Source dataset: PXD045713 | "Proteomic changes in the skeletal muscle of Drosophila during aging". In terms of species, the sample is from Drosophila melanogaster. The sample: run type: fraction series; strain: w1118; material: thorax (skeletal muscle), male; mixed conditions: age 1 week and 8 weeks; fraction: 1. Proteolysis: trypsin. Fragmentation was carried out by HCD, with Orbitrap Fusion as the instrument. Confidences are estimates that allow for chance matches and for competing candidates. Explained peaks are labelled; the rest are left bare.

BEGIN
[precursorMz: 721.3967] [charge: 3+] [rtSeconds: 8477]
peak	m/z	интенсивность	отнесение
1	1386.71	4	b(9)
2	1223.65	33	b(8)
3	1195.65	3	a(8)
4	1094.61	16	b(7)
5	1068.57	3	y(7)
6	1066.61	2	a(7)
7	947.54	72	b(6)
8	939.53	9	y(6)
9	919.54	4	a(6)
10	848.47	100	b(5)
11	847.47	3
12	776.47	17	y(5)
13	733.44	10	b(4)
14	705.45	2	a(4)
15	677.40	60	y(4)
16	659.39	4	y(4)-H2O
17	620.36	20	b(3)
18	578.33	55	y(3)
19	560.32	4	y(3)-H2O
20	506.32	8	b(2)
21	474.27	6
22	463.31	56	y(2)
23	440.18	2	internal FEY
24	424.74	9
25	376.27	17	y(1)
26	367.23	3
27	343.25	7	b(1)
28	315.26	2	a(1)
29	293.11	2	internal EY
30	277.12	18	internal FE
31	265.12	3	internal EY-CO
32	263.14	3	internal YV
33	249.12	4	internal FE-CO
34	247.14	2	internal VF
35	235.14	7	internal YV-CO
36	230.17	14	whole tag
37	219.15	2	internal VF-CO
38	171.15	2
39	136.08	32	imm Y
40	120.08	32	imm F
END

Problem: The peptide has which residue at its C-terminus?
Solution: It is lysine (K).

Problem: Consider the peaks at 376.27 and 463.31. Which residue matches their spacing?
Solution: A residue mass of 87.03, that of serine (S), matches the observed gap of 87.04.

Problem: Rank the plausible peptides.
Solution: (+229.16)-LYNLDVFEYVVDSK(+229.16)
Certainty: 99%
Alternatives: none

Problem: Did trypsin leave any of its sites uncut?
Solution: No missed cleavages.

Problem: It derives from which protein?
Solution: Glucosidase II subunit alpha (GCS2alpha, Q7KMM4), residues 259 to 272.

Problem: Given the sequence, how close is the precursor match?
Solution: By calculation the m/z is 721.3977, which means an error of -1.4 ppm.